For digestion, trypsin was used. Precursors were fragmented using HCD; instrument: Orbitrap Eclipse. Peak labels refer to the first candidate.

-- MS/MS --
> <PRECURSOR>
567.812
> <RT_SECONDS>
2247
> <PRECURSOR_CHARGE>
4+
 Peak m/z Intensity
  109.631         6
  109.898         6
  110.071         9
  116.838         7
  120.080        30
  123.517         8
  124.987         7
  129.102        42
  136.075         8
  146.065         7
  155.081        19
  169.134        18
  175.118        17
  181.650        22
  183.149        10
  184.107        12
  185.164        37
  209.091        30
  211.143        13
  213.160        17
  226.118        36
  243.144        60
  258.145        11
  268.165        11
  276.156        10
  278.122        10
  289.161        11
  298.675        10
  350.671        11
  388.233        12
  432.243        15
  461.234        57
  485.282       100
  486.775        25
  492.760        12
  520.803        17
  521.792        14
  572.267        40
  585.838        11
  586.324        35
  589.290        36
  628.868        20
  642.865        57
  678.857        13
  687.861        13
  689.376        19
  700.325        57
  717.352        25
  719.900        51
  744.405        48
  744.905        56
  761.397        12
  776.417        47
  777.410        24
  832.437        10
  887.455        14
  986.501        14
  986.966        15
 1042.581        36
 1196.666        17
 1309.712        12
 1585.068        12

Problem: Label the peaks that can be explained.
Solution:
276.16	y2
461.23	y4
589.29	y5
717.35	y6
887.46	y8
492.76	y9^2
243.14	b2
520.80	b9^2
586.32	b10^2
642.87	b11^2
719.90	b13^2
129.10	y1-H2O
258.15	y2-H2O
572.27	y5-NH3
700.33	y6-NH3
350.67	y6-NH3^2
226.12	b2-NH3
268.17	internal LPG
110.07	immonium H

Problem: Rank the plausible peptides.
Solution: NKPIILSHHMLPGLQQGQEK (firm, 99%)

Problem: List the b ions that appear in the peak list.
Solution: b2, b9, b10, b11 and b13.

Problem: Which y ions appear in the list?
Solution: y2, y4, y5, y6, y8 and y9.

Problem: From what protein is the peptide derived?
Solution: Tyrosine--tRNA ligase 2, cytoplasmic (At1g28350, F4HWL4), residues 604 to 623; number of other genes with the same peptide: 4.